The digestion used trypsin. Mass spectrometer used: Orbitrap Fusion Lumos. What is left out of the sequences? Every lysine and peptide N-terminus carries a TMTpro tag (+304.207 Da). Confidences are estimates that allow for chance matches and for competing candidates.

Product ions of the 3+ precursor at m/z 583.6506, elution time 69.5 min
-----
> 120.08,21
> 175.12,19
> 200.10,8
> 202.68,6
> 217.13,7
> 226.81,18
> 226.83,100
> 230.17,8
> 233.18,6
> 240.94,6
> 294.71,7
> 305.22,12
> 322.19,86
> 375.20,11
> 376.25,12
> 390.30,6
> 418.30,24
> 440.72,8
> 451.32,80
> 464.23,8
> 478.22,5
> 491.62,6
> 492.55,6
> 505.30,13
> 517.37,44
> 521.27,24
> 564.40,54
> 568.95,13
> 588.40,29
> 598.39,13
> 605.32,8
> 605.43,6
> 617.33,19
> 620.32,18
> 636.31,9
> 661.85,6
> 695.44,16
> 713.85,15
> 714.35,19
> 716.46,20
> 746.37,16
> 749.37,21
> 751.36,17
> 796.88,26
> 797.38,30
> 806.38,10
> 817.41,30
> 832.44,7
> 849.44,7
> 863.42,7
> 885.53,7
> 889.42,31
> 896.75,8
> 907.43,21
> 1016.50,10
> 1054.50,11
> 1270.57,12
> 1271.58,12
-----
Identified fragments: y1 +K at 451.32 | y2 +L at 564.40 | y3 +M at 695.44 | b1 +A at 376.25 | b2 +E at 505.30 | b3 +N[Deamidated] at 620.32 | b4 +E at 749.37 | b5 +G at 806.38 | b6 +T at 907.43 | b7 +F at 1054.50 | b6-18 at 889.42 | imm(F) at 120.08 | whole tag at 305.22
Candidate: AEN[Deamidated]EGTFMLK - near certain
Modifications: deamidation on N3
Calculated mass: 1747.9312 Da
Precursor error: -0.7 ppm
Cleavages seen: 9 of 9
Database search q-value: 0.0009
Measured neutral mass: 1747.930 Da